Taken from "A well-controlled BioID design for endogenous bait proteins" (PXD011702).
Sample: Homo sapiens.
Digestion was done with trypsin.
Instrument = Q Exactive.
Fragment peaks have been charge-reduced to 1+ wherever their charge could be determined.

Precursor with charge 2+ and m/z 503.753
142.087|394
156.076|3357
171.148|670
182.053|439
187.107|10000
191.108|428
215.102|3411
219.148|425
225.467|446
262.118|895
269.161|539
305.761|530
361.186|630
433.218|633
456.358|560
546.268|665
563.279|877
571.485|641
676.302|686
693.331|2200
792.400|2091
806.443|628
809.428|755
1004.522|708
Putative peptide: DVVFNYLH
Confidence in the match: 99%
Monoisotopic mass: 1005.4920 Da | Explained intensity: 75% | Cleavages seen: 5 of 7 | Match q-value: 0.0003 | From protein: Cytochrome b-c1 complex subunit 1, mitochondrial (UQCRC1, P31930) | Taxon: Homo sapiens | Cleavage: one end was not made by the enzyme | Stretches of unproven order: D1-V2, N5-Y6
Fragment assignments: 156.076 y1 | 187.107 a2 | 215.102 b2 | 262.118 int FN | 269.161 y2 | 361.186 int VFN | 546.268 y4 | 676.302 y5-NH3 | 693.331 y5 | 792.400 y6